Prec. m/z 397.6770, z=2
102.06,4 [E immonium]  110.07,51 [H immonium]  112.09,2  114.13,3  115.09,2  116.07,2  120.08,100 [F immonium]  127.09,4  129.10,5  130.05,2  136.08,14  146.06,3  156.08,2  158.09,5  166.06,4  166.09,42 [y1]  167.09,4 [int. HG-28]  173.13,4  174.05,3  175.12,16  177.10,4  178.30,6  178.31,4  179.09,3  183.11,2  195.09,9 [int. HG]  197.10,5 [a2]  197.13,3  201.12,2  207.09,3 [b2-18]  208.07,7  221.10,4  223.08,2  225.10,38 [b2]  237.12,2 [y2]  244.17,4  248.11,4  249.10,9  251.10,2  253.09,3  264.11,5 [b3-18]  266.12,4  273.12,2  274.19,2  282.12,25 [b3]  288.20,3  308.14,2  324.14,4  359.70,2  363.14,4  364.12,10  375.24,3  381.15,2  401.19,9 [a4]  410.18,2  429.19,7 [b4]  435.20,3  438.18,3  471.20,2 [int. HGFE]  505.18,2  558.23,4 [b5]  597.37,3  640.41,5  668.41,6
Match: SHGFEAF, 90%
Modified residues: none; Molecular formula: C37H47N9O11; Calculated monoisotopic mass: 793.3395 Da; Matched intensity: 61%; Backbone bonds with an ion: 5 of 6; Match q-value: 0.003; Taxon: Scylla paramamosain

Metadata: The origin of the sample is Scylla paramamosain. Enzyme used for proteolysis: trypsin. Fragmentation by HCD; spectra measured on Orbitrap Fusion Lumos.